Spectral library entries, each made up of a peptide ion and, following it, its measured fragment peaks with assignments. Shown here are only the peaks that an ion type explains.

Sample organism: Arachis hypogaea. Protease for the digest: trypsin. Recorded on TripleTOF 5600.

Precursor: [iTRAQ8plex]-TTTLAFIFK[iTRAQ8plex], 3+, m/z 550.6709
406.255 ... 17% b1
451.317 ... 63% y1
489.293 ... 19% b2-H2O
507.304 ... 12% b2
580.366 ... 7% a3
590.341 ... 53% b3-H2O
598.383 ... 76% y2
608.351 ... 53% b3
693.455 ... 10% y3-H2O
703.425 ... 14% b4-H2O
711.470 ... 10% y3
721.451 ... 30% b4
792.477 ... 100% b5
858.539 ... 5% y4
939.552 ... 25% b6
Confidence in the match: 0.99

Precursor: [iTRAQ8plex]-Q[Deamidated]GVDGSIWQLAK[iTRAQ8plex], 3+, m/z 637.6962
159.090 ... 100% imm. W
305.210 ... 18% whole tag
434.257 ... 12% b1
451.325 ... 39% y1
491.276 ... 20% b2
522.354 ... 59% y2
562.341 ... 7% a3
590.353 ... 16% b3
635.439 ... 18% y3
705.364 ... 17% b4
746.471 ... 11% y4-NH3
763.496 ... 7% y4
831.413 ... 35% b6-H2O
849.412 ... 47% b6
944.492 ... 11% b7-H2O
962.504 ... 34% b7
1148.578 ... 14% b8
Confidence in the match: 0.99

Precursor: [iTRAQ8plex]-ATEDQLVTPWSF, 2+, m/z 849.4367
159.094 ... 27% imm. W
376.245 ... 36% b1
518.242 ... 30% y4-H2O
536.256 ... 83% y4
606.343 ... 43% b3
637.292 ... 33% y5
721.357 ... 83% b4
962.520 ... 89% b6
1061.570 ... 86% b7
1144.607 ... 60% b8-H2O
1162.625 ... 100% b8
Confidence in the match: 0.99

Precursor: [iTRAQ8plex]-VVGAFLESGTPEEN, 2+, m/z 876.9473
244.092 ... 26% y2-H2O
404.278 ... 78% b1
488.196 ... 100% y4
503.354 ... 40% b2
631.412 ... 30% b4
778.480 ... 59% b5
891.568 ... 52% b6
1020.619 ... 55% b7
1247.726 ... 31% b10-H2O
1265.719 ... 38% b10
Confidence in the match: 0.99